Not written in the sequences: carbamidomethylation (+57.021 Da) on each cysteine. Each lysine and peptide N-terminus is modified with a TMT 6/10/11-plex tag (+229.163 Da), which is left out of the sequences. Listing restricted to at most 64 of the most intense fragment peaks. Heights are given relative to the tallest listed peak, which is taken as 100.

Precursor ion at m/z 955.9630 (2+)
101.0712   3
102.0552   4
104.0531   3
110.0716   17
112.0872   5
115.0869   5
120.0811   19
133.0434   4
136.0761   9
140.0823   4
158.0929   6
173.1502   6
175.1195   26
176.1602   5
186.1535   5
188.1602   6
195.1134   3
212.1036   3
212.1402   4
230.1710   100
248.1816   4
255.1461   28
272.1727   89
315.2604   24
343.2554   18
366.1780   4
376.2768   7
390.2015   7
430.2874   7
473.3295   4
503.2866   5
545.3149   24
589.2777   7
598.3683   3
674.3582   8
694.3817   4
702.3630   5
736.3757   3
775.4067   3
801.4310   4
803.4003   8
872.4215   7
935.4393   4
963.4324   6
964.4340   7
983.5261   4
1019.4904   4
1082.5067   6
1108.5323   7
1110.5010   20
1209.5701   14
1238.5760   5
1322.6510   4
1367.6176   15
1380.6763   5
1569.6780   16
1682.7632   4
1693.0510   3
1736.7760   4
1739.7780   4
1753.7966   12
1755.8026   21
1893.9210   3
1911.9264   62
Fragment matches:
Imm-E 102.0552
Imm-M 104.0531
Imm-R-NH3 112.0872
Imm-F 120.0811
Imm-C(cam) 133.0434
y1-NH3 158.0929
y1 175.1195
intact tag 230.1710
y2-NH3 255.1461
y2 272.1727
a1 315.2604
b1 343.2554
b2 430.2874
b3 545.3149
y5 589.2777
b4 674.3582
y6 702.3630
a5 775.4067
y7 801.4310
b5 803.4003
a6 935.4393
b6 963.4324
b6 iso1 964.4340
a7 1082.5067
y9 1108.5323
b7 1110.5010
b8 1209.5701
b9 1322.6510
Sequences that fit: {"ISDEECFVLGMEPR": "very high, 99%"}
PTMs: only the fixed ones | Molecular formula: C79[13C]4H132N19[15N]O27S2 | Calculated mass: 1909.9117 Da | Precursor error: -0.1 ppm | Explained intensity: 62% | Bond coverage: 11 of 13 | From protein: DNA-directed RNA polymerase II subunit RPB1 (POLR2A, P24928) | Protein's organism: Homo sapiens | Neutral mass: 1909.911 Da | Stretches of unproven order: G10-E12

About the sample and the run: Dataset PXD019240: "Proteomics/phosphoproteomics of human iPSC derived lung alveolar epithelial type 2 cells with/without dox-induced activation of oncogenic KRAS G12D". This sample is of Homo sapiens origin. The sample: strain: iPSC line with NKX2-1 GFP and SFTPC tdTomato reporters; material: iPSC-derived alveolar epithelial type 2 cells; genotype: doxycycline-inducible KRAS G12D in AAVS1; extract: whole proteome; tmt mix: doxycycline vs vehicle. The proteins were cleaved with trypsin. Instrument for these spectra: Q Exactive HF-X. Fragment peaks have been charge-reduced to 1+ wherever their charge could be determined.